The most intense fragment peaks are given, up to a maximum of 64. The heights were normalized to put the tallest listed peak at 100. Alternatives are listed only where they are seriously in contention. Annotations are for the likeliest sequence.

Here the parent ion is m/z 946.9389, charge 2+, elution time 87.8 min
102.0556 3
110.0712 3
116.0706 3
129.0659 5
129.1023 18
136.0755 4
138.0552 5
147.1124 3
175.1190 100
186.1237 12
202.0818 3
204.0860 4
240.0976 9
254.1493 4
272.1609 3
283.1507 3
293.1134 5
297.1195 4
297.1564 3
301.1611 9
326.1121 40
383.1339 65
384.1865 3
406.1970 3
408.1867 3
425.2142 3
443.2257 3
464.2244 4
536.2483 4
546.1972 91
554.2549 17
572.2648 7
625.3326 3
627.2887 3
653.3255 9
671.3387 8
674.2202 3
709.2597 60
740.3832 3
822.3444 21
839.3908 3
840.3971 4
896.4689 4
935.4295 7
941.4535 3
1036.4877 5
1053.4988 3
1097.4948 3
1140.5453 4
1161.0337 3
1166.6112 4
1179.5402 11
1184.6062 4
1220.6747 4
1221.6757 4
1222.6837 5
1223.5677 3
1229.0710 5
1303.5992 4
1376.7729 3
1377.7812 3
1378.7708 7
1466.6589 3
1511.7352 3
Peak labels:
m/z 175.1190: y1 +R
m/z 326.1121: y2 +C(+47.98)
m/z 383.1339: y3 +G
m/z 546.1972: y4 +Y
m/z 709.2597: y5 +Y
m/z 822.3444: y6 +L
m/z 935.4295: y7 +L
m/z 443.2257: b4
m/z 572.2648: b5 +E
m/z 671.3387: b6 +V
m/z 1184.6062: b11
m/z 1303.5992: y11-H2O
m/z 240.0976: b2-H2O
m/z 297.1195: b3-H2O
m/z 425.2142: b4-H2O
m/z 554.2549: b5-H2O
m/z 653.3255: b6-H2O
m/z 839.3908: b8-H2O
m/z 1166.6112: b11-H2O
m/z 102.0556: a1
m/z 186.1237: internal GK
m/z 136.0755: imm Y
Leading candidate: EQGKEVGETLLYYGC(+47.98)R [highly likely]
Mods: trioxidation on C15 | Theoretical neutral mass: 1891.8622 Da | Error: +0.6 ppm | Intensity explained: 72% | Bonds covered: 10 of 15 | Source protein: NADPH--cytochrome P450 reductase (Por, P37040) | Location: 552-567 | Species: Mus musculus

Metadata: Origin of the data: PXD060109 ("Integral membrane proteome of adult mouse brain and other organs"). Sample origin: Mus musculus. Digested with trypsin.